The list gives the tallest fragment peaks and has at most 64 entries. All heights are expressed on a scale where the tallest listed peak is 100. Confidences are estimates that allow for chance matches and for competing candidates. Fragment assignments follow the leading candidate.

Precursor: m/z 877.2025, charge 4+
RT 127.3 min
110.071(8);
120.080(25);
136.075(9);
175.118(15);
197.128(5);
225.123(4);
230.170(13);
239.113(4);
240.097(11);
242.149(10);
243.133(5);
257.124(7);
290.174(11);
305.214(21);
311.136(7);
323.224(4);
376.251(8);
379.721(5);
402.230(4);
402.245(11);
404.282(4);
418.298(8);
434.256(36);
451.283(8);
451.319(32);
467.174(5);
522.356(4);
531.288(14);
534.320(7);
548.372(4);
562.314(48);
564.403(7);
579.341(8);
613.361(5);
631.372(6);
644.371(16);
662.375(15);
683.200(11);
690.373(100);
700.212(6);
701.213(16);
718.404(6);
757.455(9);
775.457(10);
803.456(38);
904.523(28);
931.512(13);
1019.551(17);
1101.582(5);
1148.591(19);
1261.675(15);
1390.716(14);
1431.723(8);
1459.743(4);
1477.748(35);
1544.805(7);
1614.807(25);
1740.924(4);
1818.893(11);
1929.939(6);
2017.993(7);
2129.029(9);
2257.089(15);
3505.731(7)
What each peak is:
175.118,y1 +R
402.245,y3 +LN
531.288,y4 +E
644.371,y5 +L
757.455,y6 +L
904.523,y7 +F
1019.551,y8 +D
1148.591,y9 +E
1261.675,y10 +I
1390.716,y11 +E
1477.748,y12 +S
1614.807,y13 +H
1818.893,y15 +GF
2017.993,y17 +AQ
434.256,b1 +[TMTpro]-E
562.314,b2 +Q
690.373,b3 +Q
803.456,b4 +L
931.512,b5 +Q
1431.723,b22^2+
1459.743,y12-H2O
1929.939,y16-NH3
2129.029,y18-NH3
2257.089,y19-NH3
1101.582,b7-H2O
534.320,a2
662.375,a3
775.457,a4
225.123,int EI-H2O
242.149,int QL
243.133,int EI
257.124,int QQ
110.071,immonium H
120.080,immonium F
305.214,whole tag
Best match: [TMTpro]-EQQLQSTLQQAQGFHSEIEDFLLELNR
How sure: 99%
Chemical formula: C147[13C]7H242N40[15N]2O51
Monoisotopic mass: 3504.7810 Da
Error: -0.0 ppm
Backbone bonds with an ion: 19 of 26
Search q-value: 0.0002
Source protein: Microtubule-actin cross-linking factor 1, isoforms 6/7 (Macf1, Q69ZZ9)
Protein's organism: Mus musculus
Measured neutral mass: 3504.781 Da

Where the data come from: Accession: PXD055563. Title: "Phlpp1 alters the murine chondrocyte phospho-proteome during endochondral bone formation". This one is from Mus musculus. Conditions of this sample: material: chondrocytes; extract: total protein (unenriched); fraction: 03. The digesting enzyme was trypsin. Data acquired on Orbitrap Fusion Lumos.